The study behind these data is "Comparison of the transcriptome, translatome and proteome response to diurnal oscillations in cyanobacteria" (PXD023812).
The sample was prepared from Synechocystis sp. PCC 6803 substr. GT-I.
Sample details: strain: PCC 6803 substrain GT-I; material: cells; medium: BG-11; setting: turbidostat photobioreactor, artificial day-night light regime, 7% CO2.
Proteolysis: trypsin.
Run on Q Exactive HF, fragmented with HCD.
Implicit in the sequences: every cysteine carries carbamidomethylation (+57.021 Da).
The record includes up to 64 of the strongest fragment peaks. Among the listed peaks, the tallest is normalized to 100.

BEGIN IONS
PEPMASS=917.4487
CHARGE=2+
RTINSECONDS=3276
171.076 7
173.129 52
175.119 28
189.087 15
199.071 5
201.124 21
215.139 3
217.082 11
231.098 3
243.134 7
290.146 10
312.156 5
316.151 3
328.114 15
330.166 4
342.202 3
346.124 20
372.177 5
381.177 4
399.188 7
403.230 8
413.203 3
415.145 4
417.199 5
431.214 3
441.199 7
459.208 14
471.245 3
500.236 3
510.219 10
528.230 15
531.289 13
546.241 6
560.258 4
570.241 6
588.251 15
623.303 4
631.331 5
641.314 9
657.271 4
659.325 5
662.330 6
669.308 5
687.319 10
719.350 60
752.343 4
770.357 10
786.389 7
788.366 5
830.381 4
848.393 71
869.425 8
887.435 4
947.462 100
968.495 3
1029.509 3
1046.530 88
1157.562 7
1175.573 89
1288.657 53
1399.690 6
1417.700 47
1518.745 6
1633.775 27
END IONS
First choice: SLN[+0.9840]TELEVVEGMQIDR
Certainty: firm, 99%
Modifications: deamidation on N3 | Error: +0.1 ppm | Species: Synechocystis sp. | Neutral mass: 1832.883 Da | Order not fixed by the main ion series: S1-L2
Peak identities: y1+ = 175.119; y2+ = 290.146; y3+ = 403.230; y4+ = 531.289; y5+ = 662.330; y6+ = 719.350; y7+ = 848.393; y8+ = 947.462; y9+ = 1046.530; y10+ = 1175.573; y11+ = 1288.657; y12+ = 1417.700; y13+ = 1518.745; y14+ = 1633.775; b2+ = 201.124; b3+ = 316.151; b4+ = 417.199; b5+ = 546.241; b6+ = 659.325; b7+ = 788.366; b8+ = 887.435; y7-H2O+ = 830.381; y9-NH3+ = 1029.509; y10-H2O+ = 1157.562; y12-H2O+ = 1399.690; b4-H2O+ = 399.188; b5-H2O+ = 528.230; b6-H2O+ = 641.314; b7-H2O+ = 770.357; b8-H2O+ = 869.425; b9-H2O+ = 968.495; a2+ = 173.129; a6+ = 631.331; internal N[+0.9840]T-CO = 189.087; internal N[+0.9840]T-H2O = 199.071; internal EL-CO = 215.139; internal N[+0.9840]T = 217.082; internal TE = 231.098; internal EL = 243.134; internal LN[+0.9840]T-H2O = 312.156; internal N[+0.9840]TE-H2O = 328.114; internal LN[+0.9840]T = 330.166; internal LEV = 342.202; internal N[+0.9840]TE = 346.124; internal ELE = 372.177; internal LN[+0.9840]TE = 459.208; internal ELEV = 471.245